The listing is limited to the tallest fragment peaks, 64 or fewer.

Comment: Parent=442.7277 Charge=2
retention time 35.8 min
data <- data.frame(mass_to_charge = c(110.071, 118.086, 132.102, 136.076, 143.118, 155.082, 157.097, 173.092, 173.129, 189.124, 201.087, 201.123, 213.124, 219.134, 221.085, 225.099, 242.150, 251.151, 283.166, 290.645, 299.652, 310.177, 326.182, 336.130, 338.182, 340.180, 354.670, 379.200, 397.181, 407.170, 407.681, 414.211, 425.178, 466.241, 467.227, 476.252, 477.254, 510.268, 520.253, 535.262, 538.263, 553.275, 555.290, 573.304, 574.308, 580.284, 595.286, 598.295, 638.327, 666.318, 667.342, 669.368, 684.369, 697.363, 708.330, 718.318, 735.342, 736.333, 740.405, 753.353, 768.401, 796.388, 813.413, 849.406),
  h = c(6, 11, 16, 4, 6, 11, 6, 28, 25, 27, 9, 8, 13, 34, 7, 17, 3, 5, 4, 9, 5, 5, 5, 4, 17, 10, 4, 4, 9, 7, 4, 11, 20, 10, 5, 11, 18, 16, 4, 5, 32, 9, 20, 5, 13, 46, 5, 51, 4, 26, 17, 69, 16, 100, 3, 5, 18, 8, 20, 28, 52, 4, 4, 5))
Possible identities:
- AESHLQSI 99%
Precursor mass error: +1.0 ppm | Backbone bonds with an ion: 6 of 7 | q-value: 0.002 | Species: Homo sapiens | Measured neutral mass: 883.441 Da
Identified fragments: y1 +I 132.102 | y2 +S 219.134 | y6 684.369 | y7 +E 813.413 | b2 +AE 201.087 | b4 +SH 425.178 | b5 +L 538.263 | b6 +Q 666.318 | b7 +S 753.353 | y2-H2O 201.123 | y6-NH3 667.342 | y7-NH3 796.388 | b4-H2O 407.170 | b5-H2O 520.253 | b7-H2O 735.342 | b7-NH3 736.333 | a2 173.092 | a4 397.181 | a5 510.268 | a6 638.327 | SHL internal 338.182 | SHLQ internal 466.241 | ESHL internal 467.227 | H immonium 110.071
Further peaks fit a co-eluting peptide: REAGPSVAV/2 at m/z 443.24, with y1 118.086 | y2 189.124 | b4 414.211 | b6 598.295 | b7 697.363 | b8 768.401

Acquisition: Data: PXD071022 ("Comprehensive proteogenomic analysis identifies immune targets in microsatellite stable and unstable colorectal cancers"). Species sampled: Homo sapiens. Frozen tumour tissue was homogenised and lysed in CHAPS. MHC I complexes were immunoprecipitated with W6/32, eluted with acid and peptides desalted on C18 stage tips. Runs used a nanoLC Aurora 25 cm C18 column with a 106 min gradient on an Orbitrap Ascend in DDA mode. Sample details: material: primary tumor tissue (large intestine); clinical group: mucinous adenocarcinoma; extract: HLA class I peptides (W6/32 immunoprecipitation). A protease was not used on the sample before the peptides were measured. Acquisition was done on Orbitrap Ascend.